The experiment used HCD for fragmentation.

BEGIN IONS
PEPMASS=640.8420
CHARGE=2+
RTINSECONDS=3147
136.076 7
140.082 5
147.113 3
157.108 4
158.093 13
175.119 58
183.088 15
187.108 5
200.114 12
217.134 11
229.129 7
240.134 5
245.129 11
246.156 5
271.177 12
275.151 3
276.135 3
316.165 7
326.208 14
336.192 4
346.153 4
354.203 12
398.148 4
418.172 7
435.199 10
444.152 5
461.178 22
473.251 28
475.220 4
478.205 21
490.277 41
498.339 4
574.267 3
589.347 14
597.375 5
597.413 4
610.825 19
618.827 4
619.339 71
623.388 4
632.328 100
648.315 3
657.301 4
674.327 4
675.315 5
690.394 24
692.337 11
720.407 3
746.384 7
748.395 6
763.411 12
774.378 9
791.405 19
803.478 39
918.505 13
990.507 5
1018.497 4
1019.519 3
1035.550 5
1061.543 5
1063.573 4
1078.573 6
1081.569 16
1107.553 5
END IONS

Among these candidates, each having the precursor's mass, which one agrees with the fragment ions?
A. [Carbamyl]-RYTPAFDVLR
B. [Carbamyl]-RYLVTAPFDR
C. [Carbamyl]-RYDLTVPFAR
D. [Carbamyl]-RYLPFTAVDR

Answer: C

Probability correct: 0.99
Annotation:
ion	m/z
immonium Y	136.076
y_1-18	157.108
y_1-17	158.093
y_1	175.119
b_1	200.114
internal PF-28	217.134
y_2-17	229.129
internal PF	245.129
y_2	246.156
internal PFA	316.165
b_2-17	346.153
b_3-17	461.178
y_4-17	473.251
b_3	478.205
y_4	490.277
b_4-17	574.267
y_5	589.347
prec-17^2	632.328
b_5-18	674.327
b_5-17	675.315
y_6	690.394
b_5	692.337
a_6	763.411
b_6-17	774.378
b_6	791.405
y_7	803.478
y_8	918.505
b_8-17	1018.497
y_9	1081.569